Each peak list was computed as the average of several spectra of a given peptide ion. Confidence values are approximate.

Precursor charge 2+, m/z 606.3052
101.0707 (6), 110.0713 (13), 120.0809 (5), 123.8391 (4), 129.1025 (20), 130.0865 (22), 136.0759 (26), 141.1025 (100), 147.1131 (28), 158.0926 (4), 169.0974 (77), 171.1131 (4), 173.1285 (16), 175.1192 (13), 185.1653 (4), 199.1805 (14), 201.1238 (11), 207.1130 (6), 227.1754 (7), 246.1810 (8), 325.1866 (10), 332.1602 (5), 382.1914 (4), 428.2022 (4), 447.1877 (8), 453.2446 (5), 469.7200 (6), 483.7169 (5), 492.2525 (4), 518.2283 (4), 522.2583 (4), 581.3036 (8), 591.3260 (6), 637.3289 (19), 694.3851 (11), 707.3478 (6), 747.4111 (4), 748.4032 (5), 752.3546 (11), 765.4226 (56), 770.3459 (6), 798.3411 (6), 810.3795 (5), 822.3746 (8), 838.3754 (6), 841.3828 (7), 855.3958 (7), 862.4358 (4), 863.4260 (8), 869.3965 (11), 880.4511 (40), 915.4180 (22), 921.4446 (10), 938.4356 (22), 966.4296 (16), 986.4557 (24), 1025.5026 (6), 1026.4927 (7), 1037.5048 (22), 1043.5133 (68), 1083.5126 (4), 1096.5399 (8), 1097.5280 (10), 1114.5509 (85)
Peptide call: PAYDALQGQVK with a sodium ion in place of a proton (+21.982 Da); the site is not settled (99%)
Source protein: 5-methyltetrahydropteroyltriglutamate--homocysteine methyltransferase (metE, P25665); Location: 227-237
Peak labels: 101.0707: immonium Q; 136.0759: immonium Y; 141.1025: a2; 169.0974: b2; 332.1602: b3; 447.1877: b4; 453.2446: y4; 518.2283: b5; 522.2583: y9++; 581.3036: y5; 694.3851: y6; 748.4032: y7-NH3; 765.4226: y7; 862.4358: y8-H2O; 863.4260: y8-NH3; 880.4511: y8; 1025.5026: b10-H2O; 1026.4927: b10-NH3; 1043.5133: b10; 1096.5399: y10-H2O; 1097.5280: y10-NH3; 1114.5509: y10

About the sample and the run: organism=Escherichia coli. Fragmentation = HCD.